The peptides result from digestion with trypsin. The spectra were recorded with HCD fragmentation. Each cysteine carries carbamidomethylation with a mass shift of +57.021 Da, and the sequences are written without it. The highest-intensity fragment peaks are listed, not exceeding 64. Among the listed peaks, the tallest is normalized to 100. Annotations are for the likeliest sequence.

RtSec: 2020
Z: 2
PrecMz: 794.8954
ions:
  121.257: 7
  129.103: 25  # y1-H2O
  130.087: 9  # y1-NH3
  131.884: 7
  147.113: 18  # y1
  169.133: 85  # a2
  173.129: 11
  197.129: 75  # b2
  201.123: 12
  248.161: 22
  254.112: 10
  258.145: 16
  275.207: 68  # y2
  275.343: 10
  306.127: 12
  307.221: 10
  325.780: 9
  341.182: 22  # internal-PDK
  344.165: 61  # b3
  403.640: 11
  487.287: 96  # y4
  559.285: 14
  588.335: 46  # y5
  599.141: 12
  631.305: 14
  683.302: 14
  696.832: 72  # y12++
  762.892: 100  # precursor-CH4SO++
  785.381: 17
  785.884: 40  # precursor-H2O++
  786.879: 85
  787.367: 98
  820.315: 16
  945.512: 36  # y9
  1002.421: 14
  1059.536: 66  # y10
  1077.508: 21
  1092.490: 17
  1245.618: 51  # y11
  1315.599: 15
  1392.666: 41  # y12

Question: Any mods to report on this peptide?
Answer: Reportable modification: yes; oxidation on M3.

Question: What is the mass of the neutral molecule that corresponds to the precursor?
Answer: The expression (m/z − 1.00728) × 2 evaluates to 1587.776 Da.

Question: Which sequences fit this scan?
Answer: PVM[Oxidation]WNSAAQTPDKK
Probability: 99%

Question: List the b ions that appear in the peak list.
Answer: b2 and b3.